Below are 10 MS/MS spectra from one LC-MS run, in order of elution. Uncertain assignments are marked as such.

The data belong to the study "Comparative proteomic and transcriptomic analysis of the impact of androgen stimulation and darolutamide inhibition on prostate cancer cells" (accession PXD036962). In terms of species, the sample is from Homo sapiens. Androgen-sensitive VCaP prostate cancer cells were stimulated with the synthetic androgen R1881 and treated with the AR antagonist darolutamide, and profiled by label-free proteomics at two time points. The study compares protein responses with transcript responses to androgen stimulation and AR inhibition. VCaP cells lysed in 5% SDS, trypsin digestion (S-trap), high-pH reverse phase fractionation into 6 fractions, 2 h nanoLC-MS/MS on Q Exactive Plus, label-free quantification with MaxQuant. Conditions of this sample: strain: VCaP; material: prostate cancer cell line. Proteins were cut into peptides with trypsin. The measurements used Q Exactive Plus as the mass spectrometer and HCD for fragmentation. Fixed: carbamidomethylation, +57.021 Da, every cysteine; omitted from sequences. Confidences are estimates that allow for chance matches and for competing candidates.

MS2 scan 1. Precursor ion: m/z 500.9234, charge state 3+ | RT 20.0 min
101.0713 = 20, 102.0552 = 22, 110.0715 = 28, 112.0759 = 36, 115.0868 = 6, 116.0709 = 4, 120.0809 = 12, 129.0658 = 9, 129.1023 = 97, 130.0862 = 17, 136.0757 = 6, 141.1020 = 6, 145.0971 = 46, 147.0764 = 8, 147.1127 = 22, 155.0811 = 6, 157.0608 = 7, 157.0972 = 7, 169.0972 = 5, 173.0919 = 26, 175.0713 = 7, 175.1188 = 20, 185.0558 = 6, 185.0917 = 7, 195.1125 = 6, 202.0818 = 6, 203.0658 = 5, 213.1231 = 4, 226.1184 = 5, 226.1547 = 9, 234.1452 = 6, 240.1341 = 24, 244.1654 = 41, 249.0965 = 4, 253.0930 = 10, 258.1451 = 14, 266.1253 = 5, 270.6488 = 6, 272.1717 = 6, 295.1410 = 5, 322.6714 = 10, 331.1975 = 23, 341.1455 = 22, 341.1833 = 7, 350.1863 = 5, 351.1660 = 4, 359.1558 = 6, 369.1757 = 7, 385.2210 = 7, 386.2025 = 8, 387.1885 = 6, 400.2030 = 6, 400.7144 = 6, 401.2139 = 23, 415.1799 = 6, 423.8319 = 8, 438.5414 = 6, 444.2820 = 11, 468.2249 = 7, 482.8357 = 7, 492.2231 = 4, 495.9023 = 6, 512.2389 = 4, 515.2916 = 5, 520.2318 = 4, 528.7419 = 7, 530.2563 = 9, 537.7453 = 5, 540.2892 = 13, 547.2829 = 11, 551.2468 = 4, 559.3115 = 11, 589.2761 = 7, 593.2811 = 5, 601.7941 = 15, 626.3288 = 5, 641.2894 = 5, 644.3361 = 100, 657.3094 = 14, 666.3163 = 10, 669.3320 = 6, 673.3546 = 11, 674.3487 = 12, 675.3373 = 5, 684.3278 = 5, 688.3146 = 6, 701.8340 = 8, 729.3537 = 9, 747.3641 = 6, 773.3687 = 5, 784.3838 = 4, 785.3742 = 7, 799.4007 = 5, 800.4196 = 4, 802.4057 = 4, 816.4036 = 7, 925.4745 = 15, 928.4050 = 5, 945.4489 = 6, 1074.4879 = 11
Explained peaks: b2 2+ = 129.10, y2 = 244.17, y3 = 331.20, y1 = 147.11, imm. E = 102.06, imm. Q = 101.07, y1-NH3 = 130.09, y6-NH3 = 657.31, b4 2+ = 258.15, y5 = 559.31, y4 = 444.28, y2-H2O = 226.15, b6-H2O 2+ = 341.18, internal-KEE-H2O = 369.18, y3-H2O 2+ = 157.10, y7-NH3 = 785.37, internal-KEE = 387.19, b6 2+ = 350.19, y7-H2O = 784.38
Leading candidate: KKEEPSQN[+0.9840]DISPK
Estimated confidence: likely, 65%
Close rivals: KKEEPSQ[+0.9840]NDISPK (long shot, 25%); KKEEPSQNDISPK as its M+1 isotope (long shot, 10%)

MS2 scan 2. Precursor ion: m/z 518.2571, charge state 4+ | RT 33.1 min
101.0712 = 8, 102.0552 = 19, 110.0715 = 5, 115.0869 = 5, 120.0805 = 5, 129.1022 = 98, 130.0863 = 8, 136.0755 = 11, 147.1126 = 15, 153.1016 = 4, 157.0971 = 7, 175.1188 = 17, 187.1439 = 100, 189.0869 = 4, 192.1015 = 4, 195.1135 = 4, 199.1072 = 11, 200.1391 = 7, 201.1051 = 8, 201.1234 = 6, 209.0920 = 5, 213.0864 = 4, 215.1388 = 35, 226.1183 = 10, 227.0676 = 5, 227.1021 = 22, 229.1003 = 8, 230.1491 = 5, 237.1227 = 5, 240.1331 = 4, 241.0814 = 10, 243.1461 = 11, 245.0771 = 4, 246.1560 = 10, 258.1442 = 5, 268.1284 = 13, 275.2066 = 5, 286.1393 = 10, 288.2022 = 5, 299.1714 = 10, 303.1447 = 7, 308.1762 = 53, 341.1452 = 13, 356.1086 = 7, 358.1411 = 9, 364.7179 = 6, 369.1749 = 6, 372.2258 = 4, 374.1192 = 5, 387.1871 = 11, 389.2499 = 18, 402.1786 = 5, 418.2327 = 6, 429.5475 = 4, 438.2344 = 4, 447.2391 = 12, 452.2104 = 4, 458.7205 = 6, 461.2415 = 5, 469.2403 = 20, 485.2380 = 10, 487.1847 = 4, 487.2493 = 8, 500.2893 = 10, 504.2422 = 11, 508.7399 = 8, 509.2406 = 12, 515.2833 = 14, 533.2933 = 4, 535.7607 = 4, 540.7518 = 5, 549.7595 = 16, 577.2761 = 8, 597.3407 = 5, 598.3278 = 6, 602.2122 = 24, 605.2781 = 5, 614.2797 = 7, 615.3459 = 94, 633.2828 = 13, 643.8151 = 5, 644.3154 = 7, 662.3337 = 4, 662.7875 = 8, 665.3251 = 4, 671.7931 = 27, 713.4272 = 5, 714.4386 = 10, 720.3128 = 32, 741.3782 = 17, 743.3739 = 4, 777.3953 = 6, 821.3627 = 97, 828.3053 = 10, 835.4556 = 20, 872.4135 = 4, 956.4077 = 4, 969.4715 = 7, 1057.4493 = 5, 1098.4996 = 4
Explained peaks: a1 = 129.10, y5 = 615.35, y5 2+ = 308.18, b11 2+ = 671.79, internal-PMEED = 602.21, internal-PENK = 469.24, imm. E = 102.06, y3 = 389.25, b6 = 741.38, b9 2+ = 549.76, y1 = 147.11, b4 = 515.28, b2-H2O = 268.13, internal-PEN = 341.15, b3 = 387.19, b2 = 286.14, y5-H2O 2+ = 299.17, b8 2+ = 485.24, internal-EPM = 358.14, b11-H2O 2+ = 662.79, y1-NH3 = 130.09, b8 = 969.47, b1 = 157.10, b10 2+ = 614.28, internal-EED-H2O = 356.11, y6 2+ = 364.72, b3-H2O = 369.17, y5-H2O = 597.34, b9-H2O 2+ = 540.75, b4 2+ = 258.14, internal-EED = 374.12, y2 = 275.21, b10-H2O 2+ = 605.28, y11 2+ = 665.33, y3-NH3 = 372.23, internal-EPME = 487.18
Leading candidate: [+27.9949]-KETKPEPMEEDLPENKK
Estimated confidence: very likely, 90%

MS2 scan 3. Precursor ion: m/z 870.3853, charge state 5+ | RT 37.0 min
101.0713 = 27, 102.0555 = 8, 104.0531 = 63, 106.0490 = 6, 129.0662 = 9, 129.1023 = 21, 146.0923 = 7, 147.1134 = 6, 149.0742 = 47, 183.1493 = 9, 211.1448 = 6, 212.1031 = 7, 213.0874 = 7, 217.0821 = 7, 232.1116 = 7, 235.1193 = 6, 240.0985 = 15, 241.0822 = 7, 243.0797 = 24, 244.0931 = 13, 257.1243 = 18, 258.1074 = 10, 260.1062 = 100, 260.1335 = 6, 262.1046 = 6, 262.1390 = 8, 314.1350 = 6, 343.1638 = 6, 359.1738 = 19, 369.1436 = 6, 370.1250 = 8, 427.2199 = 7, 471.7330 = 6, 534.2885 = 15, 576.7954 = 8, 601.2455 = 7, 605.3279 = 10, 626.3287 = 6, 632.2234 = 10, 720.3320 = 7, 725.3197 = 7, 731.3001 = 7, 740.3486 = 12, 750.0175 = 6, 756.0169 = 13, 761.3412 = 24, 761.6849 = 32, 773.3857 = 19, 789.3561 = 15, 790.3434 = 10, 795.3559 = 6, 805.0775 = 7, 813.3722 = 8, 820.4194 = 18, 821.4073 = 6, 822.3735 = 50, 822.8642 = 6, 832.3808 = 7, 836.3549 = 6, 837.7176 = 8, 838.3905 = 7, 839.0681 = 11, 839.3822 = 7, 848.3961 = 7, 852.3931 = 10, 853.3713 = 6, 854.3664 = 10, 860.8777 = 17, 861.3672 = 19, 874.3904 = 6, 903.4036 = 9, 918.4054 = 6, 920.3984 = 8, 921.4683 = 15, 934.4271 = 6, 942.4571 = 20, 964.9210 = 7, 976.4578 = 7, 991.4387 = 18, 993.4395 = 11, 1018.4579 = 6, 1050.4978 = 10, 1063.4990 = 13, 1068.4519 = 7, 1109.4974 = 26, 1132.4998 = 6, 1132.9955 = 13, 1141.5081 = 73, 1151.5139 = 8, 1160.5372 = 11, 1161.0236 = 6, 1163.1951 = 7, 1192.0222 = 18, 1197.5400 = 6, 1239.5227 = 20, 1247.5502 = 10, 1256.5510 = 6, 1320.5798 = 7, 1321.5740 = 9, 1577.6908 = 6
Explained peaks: b2 = 260.11, y21 2+ = 1141.51, imm. M = 104.05, imm. Q = 101.07, y21 3+ = 761.34, b2-NH3 = 243.08, y1-H2O = 129.10, b3 = 359.17, y8 = 820.42, internal-QAG = 257.12, y22 2+ = 1192.02, y5 = 534.29, y9 = 921.47, y21-NH3 2+ = 1133.00, y10 = 1050.50, b14 2+ = 854.37, b13 2+ = 790.34, y6 = 605.33, y23-H2O 2+ = 1247.55, y2 = 262.14, imm. E = 102.06, a2 = 232.11, y24 2+ = 1320.58, y31 3+ = 1163.20, internal-PHVEEQ = 720.33, b6 = 731.30, y23 2+ = 1256.55, b15 2+ = 918.41, internal-QVD = 343.16, y28 2+ = 1577.69, y15 2+ = 836.35, y21-H2O 2+ = 1132.50, y11 = 1197.54, y1 = 147.11
Leading candidate: MQVDQEEPHVEEQQQQ[+0.9840]TPAENKAESEEM[+15.9949]ETSQAGSKDK as its M+1 isotope
Estimated confidence: toss-up, 60%
Close rivals: MQVDQEEPHVEEQQQQTPAENKAESEEM[+15.9949]ETSQAGSKDK as its M+2 isotope (long shot, 20%); MQVDQEEPHVEEQQQ[+0.9840]QTPAENKAESEEM[+15.9949]ETSQAGSKDK as its M+1 isotope (long shot, 10%); anything else (long shot, 10%)

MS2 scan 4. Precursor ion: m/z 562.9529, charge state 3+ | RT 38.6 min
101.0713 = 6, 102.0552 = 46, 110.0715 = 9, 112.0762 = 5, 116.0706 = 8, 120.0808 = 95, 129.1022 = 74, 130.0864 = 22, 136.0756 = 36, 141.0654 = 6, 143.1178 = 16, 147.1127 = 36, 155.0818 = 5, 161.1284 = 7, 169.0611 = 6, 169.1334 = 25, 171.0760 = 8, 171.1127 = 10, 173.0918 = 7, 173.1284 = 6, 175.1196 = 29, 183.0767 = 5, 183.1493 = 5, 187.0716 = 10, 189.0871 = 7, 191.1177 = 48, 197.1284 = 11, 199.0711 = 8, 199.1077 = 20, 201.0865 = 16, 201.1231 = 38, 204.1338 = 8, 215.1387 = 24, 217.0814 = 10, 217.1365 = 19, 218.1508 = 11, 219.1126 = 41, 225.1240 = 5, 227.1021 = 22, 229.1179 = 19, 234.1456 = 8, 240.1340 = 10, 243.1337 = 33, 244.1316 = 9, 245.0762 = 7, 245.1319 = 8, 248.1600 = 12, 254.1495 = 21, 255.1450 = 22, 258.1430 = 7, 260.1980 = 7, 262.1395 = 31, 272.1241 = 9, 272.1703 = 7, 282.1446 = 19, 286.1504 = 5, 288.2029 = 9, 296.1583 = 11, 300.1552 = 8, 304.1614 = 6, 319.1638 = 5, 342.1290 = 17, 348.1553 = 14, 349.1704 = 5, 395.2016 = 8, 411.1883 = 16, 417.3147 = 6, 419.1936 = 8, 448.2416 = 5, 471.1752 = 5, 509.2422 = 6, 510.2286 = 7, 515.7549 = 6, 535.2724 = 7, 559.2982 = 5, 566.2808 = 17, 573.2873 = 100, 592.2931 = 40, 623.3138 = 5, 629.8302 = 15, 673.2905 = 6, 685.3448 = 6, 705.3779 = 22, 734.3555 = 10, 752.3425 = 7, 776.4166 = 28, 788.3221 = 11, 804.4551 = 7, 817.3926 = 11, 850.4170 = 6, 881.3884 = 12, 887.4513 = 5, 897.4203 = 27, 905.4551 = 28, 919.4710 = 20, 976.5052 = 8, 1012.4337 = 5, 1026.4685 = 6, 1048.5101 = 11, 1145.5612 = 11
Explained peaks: y9 2+ = 573.29, y1-H2O = 129.10, a1 = 102.06, y1 = 147.11, y1-NH3 = 130.09, y7 = 919.47, b3-H2O = 282.14, internal-PED = 342.13, b4-H2O = 411.19, y10 2+ = 629.83, y8 = 1048.51, y9 = 1145.56, b2 = 187.07, b3 = 300.16, y6 = 804.46, y3 = 417.31, y11-H2O 2+ = 685.34, y8-H2O 2+ = 515.75, b2-H2O = 169.06, b9 = 1012.43, internal-PEDE = 471.18
Leading candidate: EGLELPEDEEEK[+14.0157]KK
Estimated confidence: toss-up, 40%
Close rivals: EGLELPEDEEEKK[+14.0157]K (toss-up, 40%); anything else (long shot, 20%)

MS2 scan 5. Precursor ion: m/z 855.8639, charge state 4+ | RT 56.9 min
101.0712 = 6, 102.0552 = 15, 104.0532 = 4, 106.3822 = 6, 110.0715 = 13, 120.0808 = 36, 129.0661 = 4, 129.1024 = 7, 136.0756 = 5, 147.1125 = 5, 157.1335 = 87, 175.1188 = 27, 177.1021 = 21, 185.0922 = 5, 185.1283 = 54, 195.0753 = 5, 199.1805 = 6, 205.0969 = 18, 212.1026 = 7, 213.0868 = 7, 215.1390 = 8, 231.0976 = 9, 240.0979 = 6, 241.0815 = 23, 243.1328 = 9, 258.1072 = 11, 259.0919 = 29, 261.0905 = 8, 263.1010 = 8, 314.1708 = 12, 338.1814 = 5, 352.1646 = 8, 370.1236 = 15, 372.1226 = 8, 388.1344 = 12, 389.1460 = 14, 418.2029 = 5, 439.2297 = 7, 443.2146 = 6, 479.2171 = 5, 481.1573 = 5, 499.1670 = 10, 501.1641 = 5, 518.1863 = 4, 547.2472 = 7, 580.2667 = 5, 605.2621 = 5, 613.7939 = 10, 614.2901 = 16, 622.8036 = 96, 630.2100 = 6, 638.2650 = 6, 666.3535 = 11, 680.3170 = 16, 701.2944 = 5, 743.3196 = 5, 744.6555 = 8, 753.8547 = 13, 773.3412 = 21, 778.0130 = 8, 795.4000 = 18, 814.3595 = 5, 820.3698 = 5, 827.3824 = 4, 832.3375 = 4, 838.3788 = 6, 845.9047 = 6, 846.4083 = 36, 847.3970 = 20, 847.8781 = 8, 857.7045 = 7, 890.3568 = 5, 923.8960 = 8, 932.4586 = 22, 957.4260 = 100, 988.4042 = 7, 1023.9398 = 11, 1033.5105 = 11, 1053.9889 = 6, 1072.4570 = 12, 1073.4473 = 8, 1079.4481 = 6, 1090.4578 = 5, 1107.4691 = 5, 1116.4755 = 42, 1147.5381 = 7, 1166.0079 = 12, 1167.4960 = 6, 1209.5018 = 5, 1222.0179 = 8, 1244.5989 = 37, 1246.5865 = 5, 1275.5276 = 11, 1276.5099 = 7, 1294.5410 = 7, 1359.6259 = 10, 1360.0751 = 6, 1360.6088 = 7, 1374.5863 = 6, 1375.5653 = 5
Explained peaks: y8 = 957.43, a2 = 157.13, b2 = 185.13, y19 2+ = 1116.48, y1 = 175.12, y6 = 773.34, imm. E = 102.06, internal-EEE-H2O = 370.12, internal-MEQ = 389.15, imm. H = 110.07, y9 = 1072.46, b3 = 314.17, y20 2+ = 1166.01, internal-EEE = 388.13, y17 2+ = 1023.94, y19 3+ = 744.66, y15 2+ = 923.90, y16 2+ = 988.40, y4 = 547.25, y22 2+ = 1294.54, b4 = 443.21, imm. Q = 101.07, y18-NH3 2+ = 1079.45, y23 2+ = 1360.08, y10 2+ = 605.26, y3 = 418.20, y8 2+ = 479.22, y21 3+ = 820.37, b6 = 701.29, y19-H2O 2+ = 1107.47, y10 = 1209.50, b7 = 832.34, imm. M = 104.05
Leading candidate: ALEEEEMEQVGQAEHLEEEHDPSPEEQDR as its M+1 isotope
Estimated confidence: likely, 80%
Close rivals: ALEEEEMEQ[+0.9840]VGQAEHLEEEHDPSPEEQDR (long shot, 10%)

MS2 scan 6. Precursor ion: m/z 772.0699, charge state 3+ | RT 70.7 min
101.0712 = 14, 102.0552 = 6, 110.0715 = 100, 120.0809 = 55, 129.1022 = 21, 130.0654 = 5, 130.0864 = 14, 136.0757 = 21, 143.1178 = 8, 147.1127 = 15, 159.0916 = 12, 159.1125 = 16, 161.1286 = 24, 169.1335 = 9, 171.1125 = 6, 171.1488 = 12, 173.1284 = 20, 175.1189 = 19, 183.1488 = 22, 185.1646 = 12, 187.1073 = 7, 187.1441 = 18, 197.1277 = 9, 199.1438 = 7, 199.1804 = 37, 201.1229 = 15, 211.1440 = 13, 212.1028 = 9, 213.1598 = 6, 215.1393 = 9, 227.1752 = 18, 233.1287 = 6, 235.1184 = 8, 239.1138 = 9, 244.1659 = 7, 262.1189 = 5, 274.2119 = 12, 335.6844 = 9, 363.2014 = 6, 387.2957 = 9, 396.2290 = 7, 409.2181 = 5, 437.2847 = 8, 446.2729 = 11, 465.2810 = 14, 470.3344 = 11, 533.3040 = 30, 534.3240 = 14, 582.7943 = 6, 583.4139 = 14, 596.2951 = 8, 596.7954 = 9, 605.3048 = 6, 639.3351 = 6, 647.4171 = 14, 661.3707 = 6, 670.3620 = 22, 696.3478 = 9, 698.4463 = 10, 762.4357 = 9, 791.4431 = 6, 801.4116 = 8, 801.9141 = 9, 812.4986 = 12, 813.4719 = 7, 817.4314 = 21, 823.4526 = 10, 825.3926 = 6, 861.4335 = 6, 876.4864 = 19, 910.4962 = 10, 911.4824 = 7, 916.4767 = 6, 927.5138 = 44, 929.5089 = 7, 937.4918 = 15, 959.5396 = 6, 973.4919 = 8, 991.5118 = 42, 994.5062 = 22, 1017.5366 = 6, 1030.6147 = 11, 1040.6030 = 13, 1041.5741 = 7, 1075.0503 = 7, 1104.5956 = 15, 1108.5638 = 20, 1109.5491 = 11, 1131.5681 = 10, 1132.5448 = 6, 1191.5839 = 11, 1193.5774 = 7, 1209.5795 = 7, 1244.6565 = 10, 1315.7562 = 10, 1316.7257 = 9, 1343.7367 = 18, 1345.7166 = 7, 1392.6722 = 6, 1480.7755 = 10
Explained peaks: imm. H = 110.07, y5 = 533.30, y6 = 670.36, y1 = 175.12, y4 = 446.27, y6 2+ = 335.68, b6 = 696.35, imm. E = 102.06
Leading candidate: RSVHSEHSARSLHSAHSLASR as its M+2 isotope
Estimated confidence: likely, 70%
Close rivals: anything else (long shot, 30%)

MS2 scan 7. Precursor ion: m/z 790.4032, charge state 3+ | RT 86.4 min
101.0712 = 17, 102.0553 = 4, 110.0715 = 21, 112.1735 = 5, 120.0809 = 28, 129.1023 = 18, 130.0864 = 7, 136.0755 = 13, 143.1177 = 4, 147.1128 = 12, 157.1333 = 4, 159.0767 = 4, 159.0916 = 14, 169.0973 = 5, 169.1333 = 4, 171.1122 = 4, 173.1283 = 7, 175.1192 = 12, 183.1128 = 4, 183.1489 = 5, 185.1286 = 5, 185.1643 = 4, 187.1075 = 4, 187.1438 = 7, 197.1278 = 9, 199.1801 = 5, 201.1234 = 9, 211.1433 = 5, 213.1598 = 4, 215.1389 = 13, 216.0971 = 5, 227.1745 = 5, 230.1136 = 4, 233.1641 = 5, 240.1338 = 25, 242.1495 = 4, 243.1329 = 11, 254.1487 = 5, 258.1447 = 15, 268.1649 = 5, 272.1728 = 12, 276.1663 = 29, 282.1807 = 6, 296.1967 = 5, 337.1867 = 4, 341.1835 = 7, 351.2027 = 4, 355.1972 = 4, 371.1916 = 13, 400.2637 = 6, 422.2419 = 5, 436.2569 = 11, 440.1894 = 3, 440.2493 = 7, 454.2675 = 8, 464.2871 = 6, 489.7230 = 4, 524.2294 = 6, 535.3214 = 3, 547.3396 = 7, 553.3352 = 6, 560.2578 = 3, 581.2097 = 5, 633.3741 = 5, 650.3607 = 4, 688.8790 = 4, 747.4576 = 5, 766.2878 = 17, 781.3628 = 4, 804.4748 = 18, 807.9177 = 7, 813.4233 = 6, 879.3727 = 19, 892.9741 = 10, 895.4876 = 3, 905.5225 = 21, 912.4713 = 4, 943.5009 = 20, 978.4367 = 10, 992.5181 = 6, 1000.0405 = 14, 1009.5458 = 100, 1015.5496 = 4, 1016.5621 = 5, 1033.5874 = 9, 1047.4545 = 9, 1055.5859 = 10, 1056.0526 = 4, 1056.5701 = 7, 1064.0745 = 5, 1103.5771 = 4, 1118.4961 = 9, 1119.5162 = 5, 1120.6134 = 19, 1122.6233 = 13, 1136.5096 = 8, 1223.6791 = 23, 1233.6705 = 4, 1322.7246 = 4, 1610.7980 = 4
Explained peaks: imm. F = 120.08, internal-VSA-H2O = 240.13, y8 = 905.52, imm. H = 110.07, y10 = 1120.61, b8 = 879.37, y7 = 804.47, b7 = 766.29, imm. Q = 101.07, internal-VSA = 258.14, imm. W = 159.09, y1 = 175.12, y2 = 272.17, b9 = 978.44, b11-H2O = 1118.50, y9 = 1033.59, b10-H2O = 1047.45, b11 = 1136.51, y4 = 547.34, y20 2+ = 1056.57, b10-H2O 2+ = 524.23, y3 = 400.26, y6 = 747.46, y9-NH3 = 1016.56, b4 = 581.21, internal-GAI = 242.15, y11 = 1233.67, y10-NH3 = 1103.58, b9 2+ = 489.72, y9-H2O = 1015.55, b8 2+ = 440.19
Leading candidate: [+27.9949]-NDWHGGAIVSALSQTGSLFKPR
Estimated confidence: likely, 75%
Close rivals: anything else (long shot, 25%)

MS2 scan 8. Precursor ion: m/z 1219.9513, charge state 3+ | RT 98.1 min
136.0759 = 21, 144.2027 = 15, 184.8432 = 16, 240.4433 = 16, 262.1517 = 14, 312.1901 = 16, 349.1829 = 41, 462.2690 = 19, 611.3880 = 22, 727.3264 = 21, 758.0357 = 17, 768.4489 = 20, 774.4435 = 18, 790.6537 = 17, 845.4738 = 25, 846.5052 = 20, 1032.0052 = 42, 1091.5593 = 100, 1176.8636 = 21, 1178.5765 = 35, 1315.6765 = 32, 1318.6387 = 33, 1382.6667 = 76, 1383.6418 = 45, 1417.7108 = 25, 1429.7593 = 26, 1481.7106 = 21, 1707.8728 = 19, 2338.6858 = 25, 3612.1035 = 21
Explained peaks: y11 = 1091.56, y14 = 1382.67, b19 2+ = 1032.01, y3 = 349.18, b13 = 1429.76, b7 = 845.47, b5 = 611.39, y15 = 1481.71, imm. Y = 136.08, y4 = 462.27, b6 = 774.44, y2 = 262.15
Leading candidate: LRDLLYAQ[+0.9840]GLGDITDMTNALVGM[+15.9949]SPSSSLSALSSR as its M+1 isotope
Estimated confidence: toss-up, 45%
Close rivals: LRDLLYAQGLGDITDMTN[+0.9840]ALVGM[+15.9949]SPSSSLSALSSR as its M+1 isotope (long shot, 25%); LRDLLYAQGLGDITDMTNALVGM[+15.9949]SPSSSLSALSSR as its M+2 isotope (long shot, 20%)

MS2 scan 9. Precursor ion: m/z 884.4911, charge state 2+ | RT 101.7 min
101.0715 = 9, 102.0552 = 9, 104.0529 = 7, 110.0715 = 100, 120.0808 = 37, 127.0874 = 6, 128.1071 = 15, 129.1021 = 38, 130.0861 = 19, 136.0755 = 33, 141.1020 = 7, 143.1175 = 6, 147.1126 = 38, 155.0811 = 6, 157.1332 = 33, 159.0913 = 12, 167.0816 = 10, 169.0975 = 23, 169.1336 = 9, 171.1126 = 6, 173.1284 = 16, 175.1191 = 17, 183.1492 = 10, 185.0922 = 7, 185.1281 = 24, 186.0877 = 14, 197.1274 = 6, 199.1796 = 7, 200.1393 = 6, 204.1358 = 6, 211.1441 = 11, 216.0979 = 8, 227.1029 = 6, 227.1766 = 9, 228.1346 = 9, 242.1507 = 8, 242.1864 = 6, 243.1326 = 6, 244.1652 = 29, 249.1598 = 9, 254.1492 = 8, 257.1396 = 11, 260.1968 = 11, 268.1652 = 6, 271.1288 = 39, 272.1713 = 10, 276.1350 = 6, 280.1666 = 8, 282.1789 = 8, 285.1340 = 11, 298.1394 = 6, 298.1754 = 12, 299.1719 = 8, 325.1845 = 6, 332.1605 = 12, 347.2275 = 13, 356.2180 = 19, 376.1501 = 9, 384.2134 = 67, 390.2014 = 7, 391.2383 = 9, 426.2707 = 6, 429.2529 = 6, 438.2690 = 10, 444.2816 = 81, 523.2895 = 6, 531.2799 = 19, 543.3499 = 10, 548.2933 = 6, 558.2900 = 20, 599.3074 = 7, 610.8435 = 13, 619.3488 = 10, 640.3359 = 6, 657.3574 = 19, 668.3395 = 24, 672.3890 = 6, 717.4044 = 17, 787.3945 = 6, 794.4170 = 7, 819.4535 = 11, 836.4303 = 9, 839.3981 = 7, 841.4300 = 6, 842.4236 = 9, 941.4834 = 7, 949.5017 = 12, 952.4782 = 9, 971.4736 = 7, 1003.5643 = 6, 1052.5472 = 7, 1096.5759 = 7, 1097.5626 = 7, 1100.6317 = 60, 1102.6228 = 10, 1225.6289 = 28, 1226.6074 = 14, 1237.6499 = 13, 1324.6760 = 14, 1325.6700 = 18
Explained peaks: imm. H = 110.07, y4 = 444.28, b3 = 384.21, y10 = 1100.63, b2 = 271.13, y1-H2O = 129.10, y1 = 147.11, imm. F = 120.08, internal-AL-CO = 157.13, b10 = 1225.63, internal-AL = 185.13, b5 = 668.34, internal-PA = 169.10, internal-PALFE = 558.29, internal-PALFEV = 657.36, a3 = 356.22, b4 = 531.28, y1-NH3 = 130.09, b11 iso1 = 1325.67, b11 = 1324.68, y11-NH3 2+ = 610.84, y3 = 347.23, b8 = 949.50, internal-PSL = 298.18, internal-FH-CO = 257.14, y7 = 819.45, internal-FH = 285.13, y2 = 260.20, internal-PS-H2O = 167.08, y5 = 543.35, y11 2+ = 619.35, internal-LL = 227.18, internal-VP-CO = 169.13, imm. E = 102.06, b7 = 836.43, internal-PAL = 282.18, internal-PSL-H2O = 280.17, internal-PS = 185.09, internal-LFE = 390.20, internal-LL-CO = 199.18, b9 = 1096.58, internal-PA-CO = 141.10, a2 = 243.13, y4-H2O = 426.27, y9 = 1003.56, y2-H2O = 242.19, y6 = 672.39, internal-VP = 197.13
Leading candidate: [+27.9949]-ELLFHPALFEVPSLK
Estimated confidence: very likely, 90%

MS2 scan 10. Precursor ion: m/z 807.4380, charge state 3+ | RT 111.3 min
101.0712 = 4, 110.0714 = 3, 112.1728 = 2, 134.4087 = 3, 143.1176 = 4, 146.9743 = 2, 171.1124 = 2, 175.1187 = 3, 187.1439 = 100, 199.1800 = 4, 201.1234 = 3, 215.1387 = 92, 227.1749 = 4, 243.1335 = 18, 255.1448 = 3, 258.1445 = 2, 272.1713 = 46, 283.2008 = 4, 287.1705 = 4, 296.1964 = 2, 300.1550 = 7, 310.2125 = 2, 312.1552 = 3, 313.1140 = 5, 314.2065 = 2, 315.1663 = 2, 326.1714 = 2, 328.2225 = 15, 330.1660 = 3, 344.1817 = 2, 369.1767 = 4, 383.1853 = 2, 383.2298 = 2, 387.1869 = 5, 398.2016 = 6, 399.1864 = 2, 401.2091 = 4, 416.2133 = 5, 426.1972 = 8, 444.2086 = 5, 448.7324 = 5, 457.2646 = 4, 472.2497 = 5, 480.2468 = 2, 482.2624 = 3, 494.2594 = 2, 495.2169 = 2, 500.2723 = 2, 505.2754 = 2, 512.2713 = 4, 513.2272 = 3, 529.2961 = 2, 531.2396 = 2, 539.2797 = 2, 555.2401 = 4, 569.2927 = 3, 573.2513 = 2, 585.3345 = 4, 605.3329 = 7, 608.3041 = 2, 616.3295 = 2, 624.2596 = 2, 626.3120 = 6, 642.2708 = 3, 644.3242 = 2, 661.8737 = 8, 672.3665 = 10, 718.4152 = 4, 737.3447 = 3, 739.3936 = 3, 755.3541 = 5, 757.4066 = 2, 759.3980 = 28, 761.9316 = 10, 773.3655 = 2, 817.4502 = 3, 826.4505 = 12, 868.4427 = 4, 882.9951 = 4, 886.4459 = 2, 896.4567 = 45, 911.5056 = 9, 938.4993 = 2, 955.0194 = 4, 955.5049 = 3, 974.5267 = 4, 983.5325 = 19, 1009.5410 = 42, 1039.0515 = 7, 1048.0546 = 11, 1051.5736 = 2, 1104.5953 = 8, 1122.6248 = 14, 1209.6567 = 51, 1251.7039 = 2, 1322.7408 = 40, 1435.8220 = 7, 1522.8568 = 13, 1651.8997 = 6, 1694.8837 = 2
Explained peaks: nothing assigned
Leading candidate: no reliable match